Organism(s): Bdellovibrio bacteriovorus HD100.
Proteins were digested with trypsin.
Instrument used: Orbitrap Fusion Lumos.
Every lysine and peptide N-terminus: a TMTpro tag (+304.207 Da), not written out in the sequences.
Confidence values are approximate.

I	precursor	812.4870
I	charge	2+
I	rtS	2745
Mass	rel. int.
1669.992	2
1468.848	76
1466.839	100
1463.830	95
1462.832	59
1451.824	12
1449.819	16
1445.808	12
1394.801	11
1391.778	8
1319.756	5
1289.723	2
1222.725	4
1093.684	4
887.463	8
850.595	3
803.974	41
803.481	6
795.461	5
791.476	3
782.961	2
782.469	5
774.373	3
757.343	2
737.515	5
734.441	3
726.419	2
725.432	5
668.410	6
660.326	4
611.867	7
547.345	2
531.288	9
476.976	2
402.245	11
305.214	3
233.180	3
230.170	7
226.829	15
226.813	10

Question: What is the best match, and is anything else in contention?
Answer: {"KLNEELNR": 0.99}

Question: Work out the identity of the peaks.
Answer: 305.21 whole tag; 402.25 y3; 531.29 y4; 547.35 b4 2+; 611.87 b5 2+; 660.33 y5; 668.41 b6 2+; 725.43 b7 2+; 737.52 b1; 757.34 y6-NH3; 774.37 y6; 803.48 prec-H2O 2+; 803.97 prec-NH3 2+; 850.60 b2; 887.46 y7; 1093.68 b4; 1222.73 b5

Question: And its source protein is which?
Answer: ATP synthase subunit delta (atpH, Q6MGM4), residues 172 to 179.

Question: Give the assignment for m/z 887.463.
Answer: m/z 887.463 is assigned as y7, that is, the last 7 residues (LNEELNR), charge 1+.

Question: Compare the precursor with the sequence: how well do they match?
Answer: Calculated m/z: 812.4873; error: -0.4 ppm.

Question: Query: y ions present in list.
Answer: y3, y4, y5, y6 and y7.